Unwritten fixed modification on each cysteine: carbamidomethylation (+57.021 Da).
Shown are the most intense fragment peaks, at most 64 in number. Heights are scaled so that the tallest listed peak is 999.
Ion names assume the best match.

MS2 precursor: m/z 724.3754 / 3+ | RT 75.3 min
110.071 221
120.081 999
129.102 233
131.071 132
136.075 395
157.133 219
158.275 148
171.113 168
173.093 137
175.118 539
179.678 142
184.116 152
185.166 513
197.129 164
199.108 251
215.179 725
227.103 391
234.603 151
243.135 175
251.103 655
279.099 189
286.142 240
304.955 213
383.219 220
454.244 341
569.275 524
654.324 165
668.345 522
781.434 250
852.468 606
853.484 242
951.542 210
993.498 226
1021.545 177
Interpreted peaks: 120.081 immonium F, 852.468 y8, 175.118 y1, 569.275 y5, 668.345 y6, 185.166 a2, 227.103 internal-PE, 454.244 y4, 199.108 internal-PE-CO, 781.434 y7, 110.071 immonium H, 383.219 y3, 951.542 y9, 171.113 internal-VA
Top hit: VLPEFGTVDDFVALVDAAHR
Estimated confidence: 90%
Modified residues: none
Theoretical neutral mass: 2170.1059 Da
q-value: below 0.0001
From protein: Trehalose synthase/amylase TreS (treS, P9WQ19)
Position in protein: 109-128
Taxon: Mycobacterium tuberculosis
Stretches of unproven order: V1-F11, A18-H19

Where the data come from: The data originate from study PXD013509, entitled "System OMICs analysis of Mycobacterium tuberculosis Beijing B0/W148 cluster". The sample was prepared from Mycobacterium tuberculosis. Experimental condition: material: cells; medium: Middlebrook 7H9 with OADC; extract: whole-cell lysate, in-gel trypsin digest. Peptides were produced with trypsin as the protease. Tandem mass spectra were obtained on Q Exactive.